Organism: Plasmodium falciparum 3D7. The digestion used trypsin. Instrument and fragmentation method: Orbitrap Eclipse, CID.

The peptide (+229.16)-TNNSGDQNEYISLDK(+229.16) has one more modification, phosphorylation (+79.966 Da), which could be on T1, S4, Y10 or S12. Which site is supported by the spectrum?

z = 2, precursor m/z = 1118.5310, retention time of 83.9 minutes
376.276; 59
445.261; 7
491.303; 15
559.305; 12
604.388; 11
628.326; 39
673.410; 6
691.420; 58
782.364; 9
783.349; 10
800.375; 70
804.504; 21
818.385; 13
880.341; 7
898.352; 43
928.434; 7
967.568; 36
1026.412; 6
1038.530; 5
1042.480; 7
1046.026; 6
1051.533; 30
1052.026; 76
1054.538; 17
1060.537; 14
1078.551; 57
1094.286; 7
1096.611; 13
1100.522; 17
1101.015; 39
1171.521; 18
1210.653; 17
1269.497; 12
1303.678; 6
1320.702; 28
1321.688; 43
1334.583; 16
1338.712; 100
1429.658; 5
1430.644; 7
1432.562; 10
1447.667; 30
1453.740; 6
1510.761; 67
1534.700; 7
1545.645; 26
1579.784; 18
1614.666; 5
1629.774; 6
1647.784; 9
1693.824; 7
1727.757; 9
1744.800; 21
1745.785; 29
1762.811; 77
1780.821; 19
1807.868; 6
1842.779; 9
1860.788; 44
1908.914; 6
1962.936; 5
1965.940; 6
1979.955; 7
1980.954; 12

So it is S4: (+229.16)-TNNS(+79.97)GDQNEYISLDK(+229.16). Ion(s) b2 at 445.261 and b3 at 559.305: match for S4, no match for T1. The observation of b6 at 898.352, y9 at 1338.712 and y11 at 1510.761 is consistent with S4 and inconsistent with Y10. The fragment evidence, y4 at 691.420, y9 at 1338.712 and y11 at 1510.761, agrees with S4 but not with S12.

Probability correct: 99%
Peak annotations: 376.276: y1, 445.261: b2, 491.303: y2, 559.305: b3, 604.388: y3, 628.326: b4-H3PO4, 673.410: y4-H2O, 691.420: y4, 800.375: b6-H3PO4, 804.504: y5, 880.341: b6-H2O, 898.352: b6, 928.434: b7-H3PO4, 967.568: y6, 1026.412: b7, 1042.480: b8-H3PO4, 1096.611: y7, 1171.521: b9-H3PO4, 1210.653: y8, 1269.497: b9, 1320.702: y9-H2O, 1321.688: y9-NH3, 1334.583: b10-H3PO4, 1338.712: y9, 1432.562: b10, 1447.667: b11-H3PO4, 1453.740: y10, 1510.761: y11, 1534.700: b12-H3PO4, 1545.645: b11, 1579.784: y12-H3PO4, 1614.666: b12-H2O, 1647.784: b13-H3PO4, 1693.824: y13-H3PO4, 1727.757: b13-H2O, 1762.811: b14-H3PO4, 1807.868: y14-H3PO4, 1842.779: b14-H2O, 1860.788: b14